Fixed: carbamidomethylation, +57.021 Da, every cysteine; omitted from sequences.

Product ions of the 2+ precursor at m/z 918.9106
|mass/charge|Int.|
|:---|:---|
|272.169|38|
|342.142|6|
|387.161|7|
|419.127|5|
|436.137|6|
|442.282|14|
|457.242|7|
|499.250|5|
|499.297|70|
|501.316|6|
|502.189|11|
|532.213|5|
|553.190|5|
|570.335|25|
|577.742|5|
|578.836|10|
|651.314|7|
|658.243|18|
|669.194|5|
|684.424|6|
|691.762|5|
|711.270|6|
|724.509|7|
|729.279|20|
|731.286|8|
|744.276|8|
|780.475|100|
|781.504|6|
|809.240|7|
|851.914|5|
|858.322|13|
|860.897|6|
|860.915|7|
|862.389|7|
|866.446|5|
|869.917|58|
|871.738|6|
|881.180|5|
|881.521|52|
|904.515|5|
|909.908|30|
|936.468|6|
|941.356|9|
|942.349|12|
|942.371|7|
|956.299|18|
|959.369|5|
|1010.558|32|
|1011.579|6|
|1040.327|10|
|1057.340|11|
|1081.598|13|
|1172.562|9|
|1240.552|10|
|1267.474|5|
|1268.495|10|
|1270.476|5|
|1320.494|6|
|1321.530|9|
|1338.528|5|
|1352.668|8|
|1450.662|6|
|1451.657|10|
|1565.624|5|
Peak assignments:
- 780.48: y8+
- 499.30: y5+
- 869.92: precursor-H3PO4++
- 881.52: y9+
- 272.17: y2+
- 1010.56: y10+
- 909.91: precursor-H2O++
- 570.34: y6+
- 729.28: b9-H3PO4+
- 658.24: b8-H3PO4+
- 956.30: b10+
- 442.28: y4+
- 858.32: b10-H3PO4+
- 1081.60: y11+
- 1057.34: b11+
- 502.19: b6+
- 1240.55: b14-H3PO4+
- 1040.33: b11-NH3+
- 1451.66: y14+ 13C
- 1352.67: y14-H3PO4+
- 387.16: b5+
- 809.24: b9-H2O+
- 1450.66: y14+
- 1320.49: b14-H2O+
- 959.37: b11-H3PO4+
- 1565.62: b17+
- 1338.53: b14+
- 669.19: b7+
- 1267.47: b13+
Candidate: GGGSQDS[+79.9663]SAETPLAGGLPR [0.55]; else GGGSQDSS[+79.9663]AETPLAGGLPR [0.45]
Protein match: Glucagon receptor (GCGR, P47871)
Neutral mass: 1835.807 Da

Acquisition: organism=Homo sapiens. Digested with trypsin.